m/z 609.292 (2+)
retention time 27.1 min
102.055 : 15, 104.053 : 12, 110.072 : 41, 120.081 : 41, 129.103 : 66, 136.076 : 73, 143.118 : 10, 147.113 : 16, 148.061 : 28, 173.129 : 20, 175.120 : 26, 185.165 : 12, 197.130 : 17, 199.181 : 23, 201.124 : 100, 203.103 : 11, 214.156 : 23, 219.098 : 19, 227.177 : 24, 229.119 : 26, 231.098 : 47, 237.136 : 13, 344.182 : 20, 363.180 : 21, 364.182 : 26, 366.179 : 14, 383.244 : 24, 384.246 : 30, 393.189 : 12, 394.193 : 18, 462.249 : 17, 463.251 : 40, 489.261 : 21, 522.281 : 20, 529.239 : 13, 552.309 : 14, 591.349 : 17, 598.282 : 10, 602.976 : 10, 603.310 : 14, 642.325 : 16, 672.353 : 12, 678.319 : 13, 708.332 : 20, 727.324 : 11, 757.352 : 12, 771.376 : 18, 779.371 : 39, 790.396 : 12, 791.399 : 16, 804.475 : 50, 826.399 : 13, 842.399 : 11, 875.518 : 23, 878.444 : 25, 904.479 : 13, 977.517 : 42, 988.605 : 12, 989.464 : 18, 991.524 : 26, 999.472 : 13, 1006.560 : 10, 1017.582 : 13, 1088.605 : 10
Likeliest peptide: DLYVEHIEAE (99%)
Cleavages seen: 7 of 9 | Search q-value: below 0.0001 | Protein match: Hydrogenase maturation factor HypA 1 (hypA1, Q729M2) | Order taken from the database: D1-L2, I7-E8
Annotated peaks:
102.055 : 15 = imm(E), 104.053 : 12 = unassigned, 110.072 : 41 = imm(H), 120.081 : 41 = unassigned, 129.103 : 66 = unassigned, 136.076 : 73 = imm(Y), 143.118 : 10 = unassigned, 147.113 : 16 = unassigned, 148.061 : 28 = y1, 173.129 : 20 = unassigned, 175.120 : 26 = unassigned, 185.165 : 12 = unassigned, 197.130 : 17 = unassigned, 199.181 : 23 = unassigned, 201.124 : 100 = a2, 203.103 : 11 = unassigned, 214.156 : 23 = unassigned, 219.098 : 19 = y2, 227.177 : 24 = unassigned, 229.119 : 26 = b2, 231.098 : 47 = unassigned, 237.136 : 13 = unassigned, 344.182 : 20 = unassigned, 363.180 : 21 = unassigned, 364.182 : 26 = a3, 366.179 : 14 = int VEH, 383.244 : 24 = unassigned, 384.246 : 30 = unassigned, 393.189 : 12 = unassigned, 394.193 : 18 = unassigned, 462.249 : 17 = unassigned, 463.251 : 40 = unassigned, 489.261 : 21 = unassigned, 522.281 : 20 = unassigned, 529.239 : 13 = int YVEH, 552.309 : 14 = unassigned, 591.349 : 17 = unassigned, 598.282 : 10 = y5, 602.976 : 10 = unassigned, 603.310 : 14 = unassigned, 642.325 : 16 = unassigned, 672.353 : 12 = unassigned, 678.319 : 13 = unassigned, 708.332 : 20 = unassigned, 727.324 : 11 = y6, 757.352 : 12 = b6, 771.376 : 18 = unassigned, 779.371 : 39 = unassigned, 790.396 : 12 = unassigned, 791.399 : 16 = unassigned, 804.475 : 50 = unassigned, 826.399 : 13 = y7, 842.399 : 11 = unassigned, 875.518 : 23 = unassigned, 878.444 : 25 = unassigned, 904.479 : 13 = unassigned, 977.517 : 42 = unassigned, 988.605 : 12 = unassigned, 989.464 : 18 = y8, 991.524 : 26 = unassigned, 999.472 : 13 = b8, 1006.560 : 10 = unassigned, 1017.582 : 13 = unassigned, 1088.605 : 10 = unassigned

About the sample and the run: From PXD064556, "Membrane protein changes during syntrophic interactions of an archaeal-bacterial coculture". Species listed for the study: Nitratidesulfovibrio vulgaris str. Hildenborough and Methanococcus maripaludis S2. The study examines how membrane proteins change when the methanogenic archaeon Methanococcus maripaludis grows in syntrophic coculture with the bacterium Desulfovibrio vulgaris. Monocultures of each partner and cocultures were grown anaerobically in CCMA medium to stationary phase, in 5 biological replicates each, and analysed by label-free proteomics. Sample conditions: material: whole cells; medium: CCMA medium, anaerobic, 37 °C; time: stationary phase. The enzyme used for digestion was trypsin. Data were collected with HCD fragmentation on Orbitrap Exploris 480.